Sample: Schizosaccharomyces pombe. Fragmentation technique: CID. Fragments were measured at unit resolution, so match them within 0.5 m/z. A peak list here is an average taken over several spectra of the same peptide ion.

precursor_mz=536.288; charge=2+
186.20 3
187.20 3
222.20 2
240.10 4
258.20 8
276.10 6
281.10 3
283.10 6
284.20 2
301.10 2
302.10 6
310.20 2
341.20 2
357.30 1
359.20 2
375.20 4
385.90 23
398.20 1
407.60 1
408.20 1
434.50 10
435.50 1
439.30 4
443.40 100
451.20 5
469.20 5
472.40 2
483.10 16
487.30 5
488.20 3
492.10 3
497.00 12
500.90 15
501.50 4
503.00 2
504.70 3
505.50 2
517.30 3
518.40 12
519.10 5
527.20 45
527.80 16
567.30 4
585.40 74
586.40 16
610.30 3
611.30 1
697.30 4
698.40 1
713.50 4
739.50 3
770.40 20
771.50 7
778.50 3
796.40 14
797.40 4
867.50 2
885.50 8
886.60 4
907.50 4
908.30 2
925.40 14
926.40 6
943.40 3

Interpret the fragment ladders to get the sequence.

Charge 2+ and m/z 536.288 put the neutral mass of the precursor at 1070.561 Da.

y fragments, read from the C-terminus, starting with one water and one proton (19.018):
y2 276.10: +257.08 = a gap (could be A + W, or E + K/Q, or R + T, in either order)
y3 375.20: +99.10 = V
y5 585.40: +210.20 = a gap (could be L/I + P, in either order)
y6 713.50: +128.10 = K/Q
y7 770.40: +56.90 = G
y8 885.50: +115.10 = D
Spacing between the final y ion and MH+: 186.07 = a gap (could be W, or A + D, or E + G, or S + V, in either order)

b ladder, read from the N-terminal end, beginning with a proton (1.007):
b? 302.10: +301.09 = a gap (could be D + W, in either order)
b? 359.20: +57.10 = G
b? 487.30: +128.10 = K/Q
b? 697.30: +210.00 = a gap (could be L/I + P, in either order)
b? 796.40: +99.10 = V
b? 925.40: +129.00 = E
Last b ion to MH+ minus water: 128.16 = K/Q

Result: [186.07 Da]DG(K/Q)[210.00 Da]VE(K/Q), incomplete where a mass is shown.

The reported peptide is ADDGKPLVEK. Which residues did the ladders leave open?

- AD: calculated 186.064, observed 186.07
- PL: calculated 210.137, observed 210.00
The peptide's calculated mass is 1070.561 Da.

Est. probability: 99%
Fragment ions: 443.40 is y(8)++ | 585.40 is y(5) | 527.20 is precursor-H2O++ | 385.90 is y(7)++ | 770.40 is y(7) | 586.40 is y(5) 13C | 500.90 is y(9)++ | 796.40 is b(8) | 925.40 is b(9) | 885.50 is y(8) | 258.20 is y(2)-H2O | 771.50 is y(7) 13C | 276.10 is y(2) | 926.40 is b(9) 13C | 302.10 is b(3) | 487.30 is b(5) | 469.20 is b(5)-H2O | 797.40 is b(8) 13C | 713.50 is y(6) | 886.60 is y(8) 13C | 907.50 is b(9)-H2O | 375.20 is y(3) | 697.30 is b(7) | 359.20 is b(4) | 867.50 is y(8)-H2O | 698.40 is b(7) 13C